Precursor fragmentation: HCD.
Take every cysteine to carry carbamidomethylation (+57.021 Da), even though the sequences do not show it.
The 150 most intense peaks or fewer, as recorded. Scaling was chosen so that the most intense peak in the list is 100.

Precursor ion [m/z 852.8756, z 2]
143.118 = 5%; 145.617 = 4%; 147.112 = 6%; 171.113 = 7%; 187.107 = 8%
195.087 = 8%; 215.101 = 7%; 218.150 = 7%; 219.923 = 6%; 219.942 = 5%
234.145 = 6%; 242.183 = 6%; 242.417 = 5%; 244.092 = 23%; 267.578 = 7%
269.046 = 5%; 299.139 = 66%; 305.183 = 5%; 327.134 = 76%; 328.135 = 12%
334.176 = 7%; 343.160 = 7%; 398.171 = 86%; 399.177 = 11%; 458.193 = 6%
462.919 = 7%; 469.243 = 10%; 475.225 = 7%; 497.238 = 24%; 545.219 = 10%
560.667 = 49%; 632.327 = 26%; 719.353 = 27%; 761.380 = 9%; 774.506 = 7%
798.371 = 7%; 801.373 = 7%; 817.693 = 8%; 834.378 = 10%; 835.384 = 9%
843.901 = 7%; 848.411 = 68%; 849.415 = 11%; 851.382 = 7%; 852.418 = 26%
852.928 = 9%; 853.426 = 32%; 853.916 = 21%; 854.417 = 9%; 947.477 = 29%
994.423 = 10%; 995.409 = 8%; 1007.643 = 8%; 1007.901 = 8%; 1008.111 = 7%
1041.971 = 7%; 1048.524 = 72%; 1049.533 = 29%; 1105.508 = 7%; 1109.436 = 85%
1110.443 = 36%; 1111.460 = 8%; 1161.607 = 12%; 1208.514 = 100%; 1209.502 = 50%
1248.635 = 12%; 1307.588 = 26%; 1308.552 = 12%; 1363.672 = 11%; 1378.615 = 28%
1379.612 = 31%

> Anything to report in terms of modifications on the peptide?
No, nothing to report.

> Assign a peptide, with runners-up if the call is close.
YYAVVDCDSPETASK
Certainty: 99%
Competing matches: none close

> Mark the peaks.
143.118 internal AV-CO, 147.112 y1, 171.113 internal AV, 187.107 internal VD-CO, 215.101 internal VD, 234.145 y2, 299.139 a2, 305.183 y3, 327.134 b2, 328.135 b2 iso1, 334.176 internal YAV, 398.171 b3, 399.177 b3 iso1, 469.243 a4, 497.238 b4, 632.327 y6, 719.353 y7, 834.378 y8, 835.384 y8 iso1, 994.423 y9, 1109.436 y10, 1110.443 y10 iso1, 1208.514 y11, 1307.588 y12, 1378.615 y13, 1379.612 y13 iso1